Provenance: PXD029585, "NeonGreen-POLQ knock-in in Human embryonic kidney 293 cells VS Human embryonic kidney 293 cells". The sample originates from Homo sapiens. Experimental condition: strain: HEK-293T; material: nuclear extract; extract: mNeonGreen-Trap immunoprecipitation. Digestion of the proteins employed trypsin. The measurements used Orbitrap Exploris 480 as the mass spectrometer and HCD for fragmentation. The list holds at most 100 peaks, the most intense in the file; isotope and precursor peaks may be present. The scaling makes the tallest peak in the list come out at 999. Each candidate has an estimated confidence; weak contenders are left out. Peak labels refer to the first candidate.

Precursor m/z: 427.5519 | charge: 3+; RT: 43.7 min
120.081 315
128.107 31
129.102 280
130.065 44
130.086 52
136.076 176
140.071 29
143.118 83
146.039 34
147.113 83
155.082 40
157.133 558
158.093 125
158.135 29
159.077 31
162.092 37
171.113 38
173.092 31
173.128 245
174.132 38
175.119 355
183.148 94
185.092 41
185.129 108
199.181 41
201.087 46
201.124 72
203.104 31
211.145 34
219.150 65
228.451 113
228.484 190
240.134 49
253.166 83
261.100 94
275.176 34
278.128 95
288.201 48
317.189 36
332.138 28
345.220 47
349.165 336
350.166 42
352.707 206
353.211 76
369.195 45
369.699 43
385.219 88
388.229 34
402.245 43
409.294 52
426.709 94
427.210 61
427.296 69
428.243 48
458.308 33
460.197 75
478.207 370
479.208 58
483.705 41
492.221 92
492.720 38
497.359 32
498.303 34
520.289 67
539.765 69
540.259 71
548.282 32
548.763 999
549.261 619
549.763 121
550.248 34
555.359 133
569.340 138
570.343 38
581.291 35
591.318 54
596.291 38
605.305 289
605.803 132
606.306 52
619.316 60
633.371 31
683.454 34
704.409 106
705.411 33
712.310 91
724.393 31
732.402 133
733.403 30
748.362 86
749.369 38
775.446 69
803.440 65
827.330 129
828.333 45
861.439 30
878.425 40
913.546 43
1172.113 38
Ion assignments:
y1: 175.119
y2: 278.128
y3: 349.165
y4: 478.207
y6: 712.310
y7: 827.330
y8++: 492.221
y9++: 548.763
y10++: 605.305
b2: 185.129
b5: 569.340
b6: 732.402
b7: 803.440
y1-NH3: 158.093
y2-NH3: 261.100
y3-NH3: 332.138
y4-H2O: 460.197
y8-NH3++: 483.705
b4-NH3++: 219.150
a2: 157.133
a6: 704.409
a7: 775.446
int. AE-CO: 173.092
int. AE: 201.087
int. LRD: 385.219
int. LLRD: 498.303
int. LRDY: 548.282
Imm-Y: 136.076
a2 iso1: 158.135
y3 iso1: 350.166
y4 iso1: 479.208
y8++ iso1: 492.720
y9++ iso1: 549.261
y9++ iso2: 549.763
b5 iso1: 570.343
y10++ iso1: 605.803
y10++ iso2: 606.306
a6 iso1: 705.411
b6 iso1: 733.403
y7 iso1: 828.333
Interpretation: ALLRDYAEACR
Estimated confidence: firm
Modifications: none
Elemental formula: C54H89N17O17S
Calculated monoisotopic mass: 1279.6343 Da
Error: -0.3 ppm
Cleavages seen: 10 of 10
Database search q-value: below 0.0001
Protein match: Mitochondrial import inner membrane translocase subunit Tim29 (TIMM29, Q9BSF4)
Residues: 37-47
Measured neutral mass: 1279.634 Da